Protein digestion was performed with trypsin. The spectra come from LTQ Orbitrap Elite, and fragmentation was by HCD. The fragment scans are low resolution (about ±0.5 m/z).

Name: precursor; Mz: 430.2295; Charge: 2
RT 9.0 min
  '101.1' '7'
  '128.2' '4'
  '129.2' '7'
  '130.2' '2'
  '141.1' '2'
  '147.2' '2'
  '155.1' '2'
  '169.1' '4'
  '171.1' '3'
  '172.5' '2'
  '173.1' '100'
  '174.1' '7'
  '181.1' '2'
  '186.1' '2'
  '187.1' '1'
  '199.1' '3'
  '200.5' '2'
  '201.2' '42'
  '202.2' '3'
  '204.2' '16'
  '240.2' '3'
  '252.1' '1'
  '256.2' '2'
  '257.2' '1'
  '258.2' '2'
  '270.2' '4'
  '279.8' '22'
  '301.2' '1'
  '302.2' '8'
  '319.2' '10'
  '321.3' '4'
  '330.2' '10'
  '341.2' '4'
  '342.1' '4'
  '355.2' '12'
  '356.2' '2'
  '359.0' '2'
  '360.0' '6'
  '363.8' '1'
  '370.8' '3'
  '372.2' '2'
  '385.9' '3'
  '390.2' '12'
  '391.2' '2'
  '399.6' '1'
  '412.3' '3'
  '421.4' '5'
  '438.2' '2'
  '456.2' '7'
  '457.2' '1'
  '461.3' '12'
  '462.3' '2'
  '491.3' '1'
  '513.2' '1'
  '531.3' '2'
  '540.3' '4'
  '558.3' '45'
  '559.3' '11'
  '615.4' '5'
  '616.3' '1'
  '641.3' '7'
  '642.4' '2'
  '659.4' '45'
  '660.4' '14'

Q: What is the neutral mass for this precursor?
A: First m/z − 1.00728, then × 2: 858.444 Da.

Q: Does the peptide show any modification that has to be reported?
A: No, there is none to report.

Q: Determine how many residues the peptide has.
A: Number of residues: 9.

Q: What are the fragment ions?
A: 129.2 y1-H2O+; 147.2 y1+; 173.1 a2+; 186.1 y2-H2O+; 201.2 b2+; 204.2 y2+; 279.8 y6++; 302.2 b3+; 319.2 y3+; 330.2 y7++; 390.2 y4+; 391.2 y4+ isotope; 461.3 y5+; 462.3 y5+ isotope; 540.3 y6-H2O+; 558.3 y6+; 559.3 y6+ isotope; 641.3 y7-H2O+; 659.4 y7+; 660.4 y7+ isotope

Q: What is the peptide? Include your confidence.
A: TVTPAADGK
Probability correct: 99%
Other possibilities: nothing close